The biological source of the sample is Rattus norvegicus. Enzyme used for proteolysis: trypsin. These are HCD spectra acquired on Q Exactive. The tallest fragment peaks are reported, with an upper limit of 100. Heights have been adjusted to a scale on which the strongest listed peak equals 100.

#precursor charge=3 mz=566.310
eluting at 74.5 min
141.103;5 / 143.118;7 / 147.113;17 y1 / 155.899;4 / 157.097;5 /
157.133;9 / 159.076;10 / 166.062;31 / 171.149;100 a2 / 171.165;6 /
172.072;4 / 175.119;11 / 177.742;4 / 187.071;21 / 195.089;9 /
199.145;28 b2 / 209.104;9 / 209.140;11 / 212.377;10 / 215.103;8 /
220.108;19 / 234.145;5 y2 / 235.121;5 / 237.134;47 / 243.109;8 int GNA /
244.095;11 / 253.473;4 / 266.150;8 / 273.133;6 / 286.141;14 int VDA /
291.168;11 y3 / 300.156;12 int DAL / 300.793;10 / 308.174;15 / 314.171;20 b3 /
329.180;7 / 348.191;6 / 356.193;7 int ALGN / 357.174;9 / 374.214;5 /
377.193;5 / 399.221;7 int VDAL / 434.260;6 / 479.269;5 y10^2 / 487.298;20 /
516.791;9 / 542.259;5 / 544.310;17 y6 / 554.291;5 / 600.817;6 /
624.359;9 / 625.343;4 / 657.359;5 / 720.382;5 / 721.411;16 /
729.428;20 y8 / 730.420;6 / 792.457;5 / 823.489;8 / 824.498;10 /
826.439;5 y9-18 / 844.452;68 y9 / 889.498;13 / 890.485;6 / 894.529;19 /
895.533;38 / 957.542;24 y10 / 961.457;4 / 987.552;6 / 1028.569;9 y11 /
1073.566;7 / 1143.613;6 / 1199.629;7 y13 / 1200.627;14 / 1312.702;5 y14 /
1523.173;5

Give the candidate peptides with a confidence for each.
VVDALGNAIDGKGPVGSK
Certainty: high, 99%
Likely co-fragmented peptide: LNGHLANVAHYSPPAPHLQAR [z=4] - y1 = 175.119 | y3 = 374.214 | y4 = 487.298 | y5 = 624.359 | b7 = 720.382 | y6 = 721.411 | y8 = 889.498 | b9 = 890.485